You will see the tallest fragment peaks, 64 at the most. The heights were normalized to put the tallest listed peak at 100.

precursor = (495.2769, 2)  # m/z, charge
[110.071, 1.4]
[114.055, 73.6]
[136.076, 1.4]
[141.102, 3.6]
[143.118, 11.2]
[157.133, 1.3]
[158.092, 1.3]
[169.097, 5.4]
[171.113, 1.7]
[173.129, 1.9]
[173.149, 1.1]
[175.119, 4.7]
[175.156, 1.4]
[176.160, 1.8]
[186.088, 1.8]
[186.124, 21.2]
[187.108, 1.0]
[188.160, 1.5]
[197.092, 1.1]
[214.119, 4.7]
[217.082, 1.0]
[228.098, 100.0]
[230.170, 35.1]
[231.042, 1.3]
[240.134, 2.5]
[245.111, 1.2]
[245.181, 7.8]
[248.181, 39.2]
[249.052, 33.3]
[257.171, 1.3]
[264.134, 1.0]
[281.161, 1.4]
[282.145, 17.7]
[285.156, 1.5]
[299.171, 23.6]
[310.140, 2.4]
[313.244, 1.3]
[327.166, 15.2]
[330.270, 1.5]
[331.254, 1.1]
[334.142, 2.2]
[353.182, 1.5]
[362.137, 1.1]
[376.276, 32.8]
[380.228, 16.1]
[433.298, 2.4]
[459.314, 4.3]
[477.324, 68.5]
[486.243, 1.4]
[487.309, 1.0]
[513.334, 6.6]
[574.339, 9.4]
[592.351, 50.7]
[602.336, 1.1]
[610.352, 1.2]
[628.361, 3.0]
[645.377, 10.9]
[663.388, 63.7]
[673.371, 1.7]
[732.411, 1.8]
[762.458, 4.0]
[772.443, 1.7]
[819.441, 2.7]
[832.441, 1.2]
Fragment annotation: 376.276 y1 +K[TMT6plex], 477.324 y2 +T, 592.351 y3 +D, 663.388 y4 +A, 762.458 y5 +V, 114.055 b1 +[Acetyl]-A, 228.098 b2 +N, 327.166 b3 +V, 459.314 y2-H2O, 574.339 y3-H2O, 645.377 y4-H2O, 310.140 b3-NH3, 299.171 a3, 143.118 int. VA-CO, 171.113 int. VA, 186.124 int. NV-CO, 214.119 int. NV, 217.082 int. DT, 285.156 int. NVA, 230.170 cleaved tag
Peptide call: [Acetyl]-ANVADTK[TMT6plex]
ID confidence: high, 99%
Also possible: none found
Monoisotopic mass: 988.5392 Da | Precursor error: +0.0 ppm | Intensity explained: 74% | Cleavages seen: 6 of 6 | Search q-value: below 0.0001 | Order not shown by the fragments: none

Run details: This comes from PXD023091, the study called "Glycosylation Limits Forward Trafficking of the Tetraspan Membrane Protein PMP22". The sample comes from Homo sapiens. Recorded for this sample: strain: HEK293; material: cell lysate; treatment: anti-myc co-immunoprecipitation (PMP22 bait); extract: anti-myc immunoprecipitate; method: TMT 6-plex, MudPIT LC-MS/MS. The protease used was trypsin. MS2 fragmentation method: HCD.